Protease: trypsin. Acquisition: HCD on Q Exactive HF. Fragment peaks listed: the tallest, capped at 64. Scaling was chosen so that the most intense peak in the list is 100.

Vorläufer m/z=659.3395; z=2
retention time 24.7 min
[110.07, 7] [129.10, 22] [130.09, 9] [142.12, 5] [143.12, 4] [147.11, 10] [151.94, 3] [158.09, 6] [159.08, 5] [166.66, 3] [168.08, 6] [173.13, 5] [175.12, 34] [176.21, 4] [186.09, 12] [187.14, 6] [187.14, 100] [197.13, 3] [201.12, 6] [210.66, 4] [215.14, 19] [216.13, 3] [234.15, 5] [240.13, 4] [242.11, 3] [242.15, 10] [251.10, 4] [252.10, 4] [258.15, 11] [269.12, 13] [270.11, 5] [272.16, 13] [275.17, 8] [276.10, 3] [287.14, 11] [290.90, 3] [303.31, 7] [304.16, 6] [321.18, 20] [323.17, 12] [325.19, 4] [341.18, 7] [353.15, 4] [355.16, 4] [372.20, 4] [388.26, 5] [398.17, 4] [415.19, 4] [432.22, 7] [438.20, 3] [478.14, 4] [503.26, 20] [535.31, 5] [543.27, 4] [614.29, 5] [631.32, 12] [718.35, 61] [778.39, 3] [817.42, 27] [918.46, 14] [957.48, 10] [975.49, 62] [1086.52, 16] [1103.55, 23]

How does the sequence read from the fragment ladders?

The 2+ precursor ion, m/z 659.3395, has neutral mass 1316.664 Da.

From a start of water plus a proton (19.018), the y ions read from the C-terminal end:
y1 175.12: +156.10 = R
y2 304.16: +129.04 = E
y3 432.22: +128.06 = Q
y4 503.26: +71.04 = A
y5 631.32: +128.06 = Q
y6 718.35: +87.03 = S
y7 817.42: +99.07 = V
y8 918.46: +101.04 = T
y9 975.49: +57.03 = G
y10 1103.55: +128.06 = Q
Spacing between the final y ion and MH+: 214.12 = possibly L/I + T

The steps fix <gap 214.12>QGTVSQAQER, where a mass stands for residues that they leave open.

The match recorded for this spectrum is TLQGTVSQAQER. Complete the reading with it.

The gap of 214.12 is TL, calculated 214.132.
The whole peptide comes to 1316.668 Da, against 1316.664 measured.

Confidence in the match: 90%
Peaks accounted for:
  158.09 y1-NH3
  159.08 int(GT)
  173.13 int(TV-CO)
  175.12 y1
  186.09 int(QG)
  187.14 a2
  197.13 b2-H2O
  201.12 int(TV)
  215.14 b2
  240.13 int(GTV-H2O)
  242.15 int(LQ)
  258.15 int(GTV)
  287.14 y2-NH3
  304.16 y2
  325.19 b3-H2O
  415.19 y3-NH3
  432.22 y3
  503.26 y4
  543.27 y10-H2O++
  614.29 y5-NH3
  631.32 y5
  718.35 y6
  817.42 y7
  918.46 y8
  957.48 y9-H2O
  975.49 y9
  1086.52 y10-NH3
  1103.55 y10